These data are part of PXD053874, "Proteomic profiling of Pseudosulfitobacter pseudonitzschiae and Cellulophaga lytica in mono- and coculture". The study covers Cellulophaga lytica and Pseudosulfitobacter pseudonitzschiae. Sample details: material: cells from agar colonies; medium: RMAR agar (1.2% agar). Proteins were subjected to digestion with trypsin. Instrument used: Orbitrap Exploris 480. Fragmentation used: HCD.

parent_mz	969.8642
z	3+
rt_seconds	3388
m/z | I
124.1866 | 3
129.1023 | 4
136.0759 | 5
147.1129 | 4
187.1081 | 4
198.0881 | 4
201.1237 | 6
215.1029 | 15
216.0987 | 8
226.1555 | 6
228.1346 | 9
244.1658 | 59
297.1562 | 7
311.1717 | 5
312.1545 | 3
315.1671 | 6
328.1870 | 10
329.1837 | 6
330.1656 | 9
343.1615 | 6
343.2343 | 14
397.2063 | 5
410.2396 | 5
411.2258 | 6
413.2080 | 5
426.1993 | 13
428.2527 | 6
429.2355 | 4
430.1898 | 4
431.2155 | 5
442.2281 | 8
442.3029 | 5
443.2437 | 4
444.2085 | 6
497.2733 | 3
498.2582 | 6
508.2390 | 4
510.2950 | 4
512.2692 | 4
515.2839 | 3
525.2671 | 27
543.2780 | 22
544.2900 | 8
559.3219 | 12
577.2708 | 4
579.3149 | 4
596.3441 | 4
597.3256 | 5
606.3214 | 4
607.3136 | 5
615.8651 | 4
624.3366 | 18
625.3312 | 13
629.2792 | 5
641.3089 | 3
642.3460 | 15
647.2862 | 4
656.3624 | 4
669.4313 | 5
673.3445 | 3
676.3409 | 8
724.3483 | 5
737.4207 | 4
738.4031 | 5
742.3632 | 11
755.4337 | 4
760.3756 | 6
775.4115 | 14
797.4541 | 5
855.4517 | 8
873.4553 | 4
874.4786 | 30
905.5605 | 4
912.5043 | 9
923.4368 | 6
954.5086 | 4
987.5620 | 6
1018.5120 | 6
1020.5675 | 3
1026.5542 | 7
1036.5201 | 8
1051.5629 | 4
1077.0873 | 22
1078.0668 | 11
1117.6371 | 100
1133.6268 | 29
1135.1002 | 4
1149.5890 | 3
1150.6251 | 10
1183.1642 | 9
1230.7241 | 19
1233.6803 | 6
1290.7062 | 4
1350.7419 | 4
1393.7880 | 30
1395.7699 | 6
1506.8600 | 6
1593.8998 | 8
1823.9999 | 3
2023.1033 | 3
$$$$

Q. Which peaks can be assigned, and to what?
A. 147.1129 (y1), 244.1658 (y2), 343.2343 (y3), 442.3029 (y4), 669.4313 (y6), 905.5605 (y8), 1117.6371 (y10), 559.3219 (y10(2+)), 1230.7241 (y11), 615.8651 (y11(2+)), 1393.7880 (y12), 1506.8600 (y13), 1593.8998 (y14), 797.4541 (y14(2+)), 1823.9999 (y16), 912.5043 (y16(2+)), 1026.5542 (y18(2+)), 1077.0873 (y19(2+)), 1133.6268 (y20(2+)), 1183.1642 (y21(2+)), 1233.6803 (y22(2+)), 1290.7062 (y23(2+)), 215.1029 (b2), 328.1870 (b3), 442.2281 (b4), 543.2780 (b5), 642.3460 (b6), 755.4337 (b7), 129.1023 (y1-H2O), 226.1555 (y2-H2O), 525.2671 (b5-H2O), 624.3366 (b6-H2O), 737.4207 (b7-H2O), 738.4031 (b7-NH3), 187.1081 (a2), 515.2839 (a5), 198.0881 (NT-H2O internal), 201.1237 (TV internal), 216.0987 (NT internal), 228.1346 (LN internal), 297.1562 (NTV-H2O internal), 311.1717 (LNT-H2O internal), 312.1545 (ITD-H2O internal), 315.1671 (NTV internal), 329.1837 (LNT internal), 330.1656 (ITD internal), 343.1615 (DLN internal), 428.2527 (LNTV internal), 429.2355 (VITD internal), 431.2155 (TDIT internal), 444.2085 (DLNT internal), 577.2708 (PDHVQ internal), 676.3409 (PDHVQV internal), 136.0759 (imm(Y))

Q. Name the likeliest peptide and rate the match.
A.
* VDLNTVITDITESIYIPDHVQVVVPK, confident

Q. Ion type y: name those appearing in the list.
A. y1, y2, y3, y4, y6, y8, y10, y11, y12, y13, y14, y16, y18, y19, y20, y21, y22 and y23.

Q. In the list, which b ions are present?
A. b2, b3, b4, b5, b6 and b7.

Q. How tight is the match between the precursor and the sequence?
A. theoretical_mz=969.8620; error=+2.3 ppm.